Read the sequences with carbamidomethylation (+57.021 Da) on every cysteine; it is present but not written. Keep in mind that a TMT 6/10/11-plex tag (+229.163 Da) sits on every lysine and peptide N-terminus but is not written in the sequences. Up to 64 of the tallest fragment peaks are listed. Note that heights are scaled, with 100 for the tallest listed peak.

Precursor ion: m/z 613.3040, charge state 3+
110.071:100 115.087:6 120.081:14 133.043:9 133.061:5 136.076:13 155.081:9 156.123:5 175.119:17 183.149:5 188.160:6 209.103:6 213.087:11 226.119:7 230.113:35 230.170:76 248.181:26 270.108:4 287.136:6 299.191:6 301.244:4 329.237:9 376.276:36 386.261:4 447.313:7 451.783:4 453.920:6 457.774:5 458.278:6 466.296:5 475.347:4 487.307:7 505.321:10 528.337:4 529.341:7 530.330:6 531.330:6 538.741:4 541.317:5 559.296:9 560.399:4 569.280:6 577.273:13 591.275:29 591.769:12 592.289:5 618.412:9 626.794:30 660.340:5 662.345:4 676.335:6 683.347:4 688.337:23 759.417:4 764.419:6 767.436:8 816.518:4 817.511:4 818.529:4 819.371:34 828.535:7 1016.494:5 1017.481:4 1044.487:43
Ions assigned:
m/z 133.061: y1 +N
m/z 230.113: y2 +P
m/z 287.136: y3 +G
m/z 329.237: b1 +V
m/z 559.296: b3 +DD
m/z 688.337: b4 +E
m/z 819.371: b5 +M
m/z 1044.487: b7 +PQ
m/z 591.275: b8++ +H
m/z 626.794: b9++ +A
m/z 676.335: b10++ +V
m/z 213.087: y2-NH3
m/z 270.108: y3-NH3
m/z 301.244: a1
m/z 660.340: a4
m/z 1016.494: a7
m/z 155.081: internal GP
m/z 209.103: internal HA
m/z 226.119: internal PQ
m/z 110.071: imm H
m/z 230.170: intact tag
Potential peptides: {"VDDEMPQHAVLSGPN": "99%"}
Mods: only the fixed ones
Formula: C75[13C]4H125N20[15N]O27S
Mass error: +1.2 ppm
Cleavages seen: 11 of 14
Protein: Cell adhesion molecule 1 (CADM1, Q9BY67)

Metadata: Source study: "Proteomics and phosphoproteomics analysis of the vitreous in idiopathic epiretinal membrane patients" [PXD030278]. Sample species: Homo sapiens. The peptides come from proteins digested with trypsin. Spectra from Orbitrap Exploris 480, fragmentation method HCD.